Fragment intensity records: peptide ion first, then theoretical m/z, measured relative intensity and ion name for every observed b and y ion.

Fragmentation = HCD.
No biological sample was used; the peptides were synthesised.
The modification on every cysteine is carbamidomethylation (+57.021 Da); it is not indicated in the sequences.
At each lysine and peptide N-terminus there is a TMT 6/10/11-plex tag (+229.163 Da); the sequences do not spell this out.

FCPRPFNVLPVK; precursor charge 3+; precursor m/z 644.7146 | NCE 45
286.702 6 y3++
376.276 92 y1
377.239 30 b1
395.715 10 b4++
475.344 28 y2
517.776 5 b6++
537.269 71 b2
572.397 100 y3
574.797 40 b7++
624.331 17 b8++
634.322 4 b3
680.873 10 b9++
685.481 15 y4
698.437 3 y10++
729.400 3 b10++
784.549 3 y5
790.423 4 b4
1034.544 2 b6
1148.587 16 b7
1247.656 8 b8
1360.740 6 b9

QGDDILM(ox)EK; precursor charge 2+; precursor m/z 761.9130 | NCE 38
358.229 46 b1
376.276 55 y1
415.250 10 b2
505.318 30 y2
530.277 65 b3
645.304 100 b4
652.354 6 y3
758.388 36 b5
765.438 5 y4
871.472 30 b6
878.522 6 y5
993.549 3 y6
1018.508 2 b7
1147.550 2 b8
1165.597 4 y8

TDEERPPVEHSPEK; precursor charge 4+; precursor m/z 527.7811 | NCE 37
301.689 38 y3++
345.205 5 y4++
376.276 26 y1
430.719 12 b5++
446.245 13 b2
473.907 17 b10+++
479.246 4 b6++
502.918 10 b11+++
505.318 29 y2
527.772 5 b7++
575.287 12 b3
577.306 15 b8++
602.371 60 y3
624.843 4 y9++
641.827 100 b9++
689.403 12 y4
704.330 4 b4
710.357 19 b10++
753.873 8 b11++
860.431 2 b5
1282.648 1 b9

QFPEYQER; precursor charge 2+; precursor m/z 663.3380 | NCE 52
175.119 60 y1
304.162 8 y2
358.229 100 b1
432.220 3 y3
505.297 46 b2
595.283 9 y4
602.350 2 b3
724.326 1 y5
731.393 8 b4
821.379 4 y6
968.447 1 y7

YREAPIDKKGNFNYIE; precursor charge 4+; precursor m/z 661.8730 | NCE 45
148.060 50 y1
261.145 22 y2
275.171 52 b2++
339.692 40 b3++
375.211 20 b4++
393.234 24 b1
423.737 19 b5++
480.279 11 b6++
537.793 100 b7++
549.335 65 b2
597.036 4 b9+++
616.043 11 b10+++
654.058 39 b11+++
678.377 15 b3
699.386 4 y14+++
703.080 10 b12+++
716.422 7 b8++
741.095 71 b13+++
749.414 10 b4
948.535 6 y12++
959.551 5 b6
1074.578 68 b7

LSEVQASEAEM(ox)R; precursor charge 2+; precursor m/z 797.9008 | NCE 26
175.119 44 y1
322.154 100 y2
343.254 100 b1
430.286 24 b2
451.197 4 y3
522.234 56 y4
559.329 68 b3
651.277 8 y5
658.397 56 b4
738.309 16 y6
786.456 48 b5
809.346 20 y7
857.493 40 b6
937.404 28 y8
944.525 20 b7
1036.473 28 y9
1073.568 64 b8
1144.605 24 b9
1165.515 12 y10
1252.547 52 y11
1273.647 92 b10
1420.683 16 b11

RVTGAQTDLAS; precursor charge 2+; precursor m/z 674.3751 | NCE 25
177.087 3 y2
290.171 1 y3
421.756 2 b6++
472.280 2 b7++
529.793 83 b8++
586.335 62 b9++
621.854 100 b10++
714.446 1 b5
842.505 2 b6
1058.579 2 b8
1171.663 2 b9

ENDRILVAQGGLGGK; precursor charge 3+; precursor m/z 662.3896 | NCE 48
359.213 54 b1
372.696 65 b4++
376.276 44 y1
429.238 18 b5++
433.297 32 y2
473.256 34 b2
485.780 15 b6++
490.319 73 y3
535.314 7 b7++
570.832 6 b8++
588.283 100 b3
603.403 12 y4
634.862 5 b9++
660.424 7 y5
663.372 4 b10++
717.446 17 y6
744.384 12 b4
916.541 5 y8
970.552 5 b6

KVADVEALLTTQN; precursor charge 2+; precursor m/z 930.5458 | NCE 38
133.061 1 y1
261.119 6 y2
362.167 3 y3
550.839 51 b6++
586.358 100 b7++
587.428 6 b1
642.900 39 b8++
686.497 4 b2
699.442 5 b9++
757.534 3 b3
872.561 13 b4
971.629 3 b5
1100.672 9 b6
1171.709 12 b7
1284.793 7 b8
1397.877 2 b9